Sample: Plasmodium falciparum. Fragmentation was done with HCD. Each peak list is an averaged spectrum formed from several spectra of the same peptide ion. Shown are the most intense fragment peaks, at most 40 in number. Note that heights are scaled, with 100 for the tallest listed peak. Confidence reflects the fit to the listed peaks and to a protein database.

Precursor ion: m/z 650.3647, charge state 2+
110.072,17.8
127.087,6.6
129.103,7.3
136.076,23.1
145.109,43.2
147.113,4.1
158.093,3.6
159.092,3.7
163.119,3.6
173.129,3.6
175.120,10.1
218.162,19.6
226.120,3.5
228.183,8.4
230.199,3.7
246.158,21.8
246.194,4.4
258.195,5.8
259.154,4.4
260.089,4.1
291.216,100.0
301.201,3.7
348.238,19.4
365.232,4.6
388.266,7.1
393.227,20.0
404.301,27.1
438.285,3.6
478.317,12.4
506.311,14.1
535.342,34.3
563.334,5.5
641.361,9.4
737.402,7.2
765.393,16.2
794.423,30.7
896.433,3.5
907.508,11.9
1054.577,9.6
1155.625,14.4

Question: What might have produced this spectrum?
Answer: [iTRAQ4plex]-TFLGSDMIK[iTRAQ4plex]
Match confidence: 99%

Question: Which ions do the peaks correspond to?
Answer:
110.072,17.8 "unassigned"
127.087,6.6 "unassigned"
129.103,7.3 "unassigned"
136.076,23.1 "unassigned"
145.109,43.2 "whole tag"
147.113,4.1 "unassigned"
158.093,3.6 "unassigned"
159.092,3.7 "unassigned"
163.119,3.6 "unassigned"
173.129,3.6 "unassigned"
175.120,10.1 "unassigned"
218.162,19.6 "a1"
226.120,3.5 "unassigned"
228.183,8.4 "unassigned"
230.199,3.7 "unassigned"
246.158,21.8 "b1"
246.194,4.4 "unassigned"
258.195,5.8 "unassigned"
259.154,4.4 "unassigned"
260.089,4.1 "int(GSD)"
291.216,100.0 "y1"
301.201,3.7 "unassigned"
348.238,19.4 "unassigned"
365.232,4.6 "a2"
388.266,7.1 "unassigned"
393.227,20.0 "b2"
404.301,27.1 "y2"
438.285,3.6 "unassigned"
478.317,12.4 "a3"
506.311,14.1 "b3"
535.342,34.3 "y3"
563.334,5.5 "b4"
641.361,9.4 "p-H2O^2"
737.402,7.2 "y5"
765.393,16.2 "b6"
794.423,30.7 "y6"
896.433,3.5 "b7"
907.508,11.9 "y7"
1054.577,9.6 "y8"
1155.625,14.4 "unassigned"

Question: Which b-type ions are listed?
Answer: b1, b2, b3, b4, b6 and b7.

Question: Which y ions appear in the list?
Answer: y1, y2, y3, y5, y6, y7 and y8.

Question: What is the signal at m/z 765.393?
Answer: Assignment for m/z 765.393: b6, i.e. the first 6 residues (TFLGSD), charge 1+.